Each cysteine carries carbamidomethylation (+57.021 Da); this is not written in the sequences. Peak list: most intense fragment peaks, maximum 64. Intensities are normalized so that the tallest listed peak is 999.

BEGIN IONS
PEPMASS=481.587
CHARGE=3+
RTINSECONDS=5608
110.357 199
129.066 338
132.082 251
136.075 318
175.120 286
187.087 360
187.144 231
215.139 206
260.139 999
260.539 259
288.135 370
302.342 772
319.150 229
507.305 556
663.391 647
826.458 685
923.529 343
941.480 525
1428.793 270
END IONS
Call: TWLTDYGVFGKR
Est. probability: 99%
Mods: none; Formula: C68H99N17O18; Monoisotopic mass: 1441.7354 Da; Protein match: Small ribosomal subunit protein mS43 (MRP1, P10662); Protein positions: 279-290; Species: Saccharomyces cerevisiae; Measured neutral mass: 1441.739 Da; Order taken from the database: T1-W2, L3-T4, G7-V8, F9-K11
Peak assignments: 260.139 [a2] | 826.458 [y7] | 663.391 [y6] | 507.305 [y4] | 941.480 [y8] | 288.135 [b2] | 136.075 [Imm-Y] | 175.120 [y1] | 187.144 [LT-CO internal] | 215.139 [LT internal]

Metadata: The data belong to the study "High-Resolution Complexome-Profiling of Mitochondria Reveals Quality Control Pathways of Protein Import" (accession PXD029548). Sample: Saccharomyces cerevisiae. Experimental condition: material: isolated mitochondria; extract: digitonin-solubilised protein complexes, blue native gel slice; fraction: gel slice 113. For digestion, trypsin was used. The mass spectrometer used for acquisition was Orbitrap Exploris 480.